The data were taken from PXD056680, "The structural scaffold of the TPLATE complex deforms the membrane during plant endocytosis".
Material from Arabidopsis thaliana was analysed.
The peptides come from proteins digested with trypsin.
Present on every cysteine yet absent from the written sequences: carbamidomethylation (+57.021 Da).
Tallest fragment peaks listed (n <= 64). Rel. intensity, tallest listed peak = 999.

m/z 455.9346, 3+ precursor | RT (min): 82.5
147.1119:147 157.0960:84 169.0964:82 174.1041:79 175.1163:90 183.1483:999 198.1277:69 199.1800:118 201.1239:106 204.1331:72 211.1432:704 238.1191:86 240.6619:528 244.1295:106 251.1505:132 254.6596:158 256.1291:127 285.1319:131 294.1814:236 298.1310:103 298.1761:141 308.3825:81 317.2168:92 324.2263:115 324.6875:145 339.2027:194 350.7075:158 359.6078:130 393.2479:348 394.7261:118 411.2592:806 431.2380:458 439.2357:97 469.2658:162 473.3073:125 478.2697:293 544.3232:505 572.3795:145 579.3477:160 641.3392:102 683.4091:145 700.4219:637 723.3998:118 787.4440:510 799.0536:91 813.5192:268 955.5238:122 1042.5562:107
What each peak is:
a_2+ 183.15
b_4+ 411.26
b_2+ 211.14
y_7+ 787.44
y_4+ 544.32
y_3+ 431.24
b_4-H2O+ 393.25
y_9++ 478.27
y_2+ 294.18
y_9-H2O++ 469.27
b_6+ 579.35
y_6++ 350.71
y_1+ 147.11
LSP internal 298.18
IH internal 251.15
HF internal 285.13
SPA internal 256.13
y_9+ 955.52
b_8+ 723.40
b_3+ 324.23
y_10+ 1042.56
LS internal 201.12
SGV internal 244.13
SPA-H2O internal 238.12
GV internal 157.10
PA internal 169.10
Candidates:
* PLLSPASGVIHFK, toss-up, 50%
* PLISPASGVIHFK, toss-up, 50%
I/L variants: identical fragment masses.
Observed mass: 1364.782 Da